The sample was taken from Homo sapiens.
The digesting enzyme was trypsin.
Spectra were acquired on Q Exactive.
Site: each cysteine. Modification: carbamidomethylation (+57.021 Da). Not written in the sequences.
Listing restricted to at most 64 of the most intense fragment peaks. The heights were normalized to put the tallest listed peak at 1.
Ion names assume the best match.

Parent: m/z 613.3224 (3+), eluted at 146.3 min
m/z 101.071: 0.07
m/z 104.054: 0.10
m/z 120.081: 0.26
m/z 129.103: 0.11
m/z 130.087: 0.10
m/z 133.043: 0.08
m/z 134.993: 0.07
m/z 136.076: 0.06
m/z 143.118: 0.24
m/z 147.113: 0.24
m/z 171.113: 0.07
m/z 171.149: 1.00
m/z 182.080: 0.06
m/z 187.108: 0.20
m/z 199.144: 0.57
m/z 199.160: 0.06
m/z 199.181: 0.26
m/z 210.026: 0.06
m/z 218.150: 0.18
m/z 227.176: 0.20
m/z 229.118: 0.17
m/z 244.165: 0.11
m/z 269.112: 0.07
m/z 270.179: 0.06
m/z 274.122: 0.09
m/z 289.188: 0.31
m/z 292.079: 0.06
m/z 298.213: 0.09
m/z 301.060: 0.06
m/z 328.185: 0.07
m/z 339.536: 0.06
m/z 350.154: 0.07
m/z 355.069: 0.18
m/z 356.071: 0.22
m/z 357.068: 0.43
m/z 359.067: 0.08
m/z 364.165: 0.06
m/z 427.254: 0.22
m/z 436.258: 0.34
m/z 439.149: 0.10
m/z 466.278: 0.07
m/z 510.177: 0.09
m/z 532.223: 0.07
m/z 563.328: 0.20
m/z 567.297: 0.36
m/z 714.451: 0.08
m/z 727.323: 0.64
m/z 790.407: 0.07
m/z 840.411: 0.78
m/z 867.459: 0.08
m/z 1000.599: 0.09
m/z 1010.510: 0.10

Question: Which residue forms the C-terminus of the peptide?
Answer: Lysine (K).

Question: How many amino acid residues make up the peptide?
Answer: The peptide is 18 residues long.

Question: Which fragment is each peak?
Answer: a2 = 171.15; y7 = 840.41; y6 = 727.32; b2 = 199.14; y5 = 567.30; y4 = 436.26; y3 = 289.19; int(IL-CO) = 199.18; F immonium = 120.08; y1 = 147.11; int(GI-CO) = 143.12; b4 = 427.25; int(IL) = 227.18; y2 = 218.15; int(LD) = 229.12; y1-H2O = 129.10; M immonium = 104.05; int(CMF) = 439.15; y1-NH3 = 130.09; y9 = 1010.51; int(LC) = 274.12; b10-H2O = 867.46; C(cam) immonium = 133.04; int(GI) = 171.11; int(VLD) = 328.19; int(MFA) = 350.15; y6++ = 364.17; int(CM) = 292.08

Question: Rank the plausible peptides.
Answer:
1. VVLDVGSGTGILCMFAAK, probability 99%

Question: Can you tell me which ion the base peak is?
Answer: Peak m/z 171.149 -> a2: the first 2 residues (VV), charge 1+, minus CO.